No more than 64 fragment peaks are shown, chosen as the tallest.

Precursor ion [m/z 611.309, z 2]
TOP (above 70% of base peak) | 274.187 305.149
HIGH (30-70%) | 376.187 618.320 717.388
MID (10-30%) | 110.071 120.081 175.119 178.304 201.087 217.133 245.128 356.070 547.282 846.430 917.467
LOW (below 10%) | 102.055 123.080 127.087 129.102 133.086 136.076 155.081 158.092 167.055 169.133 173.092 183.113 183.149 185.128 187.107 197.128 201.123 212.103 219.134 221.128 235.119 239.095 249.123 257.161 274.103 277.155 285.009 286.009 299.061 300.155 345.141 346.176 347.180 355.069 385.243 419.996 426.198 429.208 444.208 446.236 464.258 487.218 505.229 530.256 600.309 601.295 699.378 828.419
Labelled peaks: 175.119 = y1; 274.187 = y2; 446.236 = y4; 547.282 = y5; 618.320 = y6; 717.388 = y7; 846.430 = y8; 917.467 = y9; 305.149 = b2; 376.187 = b3; 505.229 = b4; 158.092 = y1-NH3; 257.161 = y2-NH3; 429.208 = y4-NH3; 530.256 = y5-NH3; 600.309 = y6-H2O; 601.295 = y6-NH3; 699.378 = y7-H2O; 828.419 = y8-H2O; 487.218 = b4-H2O; 277.155 = a2; 155.081 = int(AT-H2O); 173.092 = int(AT); 185.128 = int(LA); 201.087 = int(AE); 274.103 = int(TGD); 300.155 = int(AEV); 345.141 = int(ATGD); 102.055 = imm(E); 136.076 = imm(Y)
Interpretation: [Formyl]-YLAEVATGDVR [90%]
PTMs: formylation on the N-terminus
Intensity explained: 70%
Backbone bonds with an ion: 8 of 10
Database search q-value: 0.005
Measured neutral mass: 1220.603 Da
Stretches of unproven order: Y1-L2, G8-D9

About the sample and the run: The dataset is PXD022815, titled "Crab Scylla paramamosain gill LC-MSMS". Species of origin: Scylla paramamosain. Label-free proteomics of mud crab gills to study responses to low (5 ppt) and high (33 ppt) salinity compared with 25 ppt control, after 6 hours and 10 days of exposure. Three individuals per group were sampled. Digestion of the proteins employed trypsin. Fragment spectra were generated by HCD and measured on Orbitrap Fusion Lumos.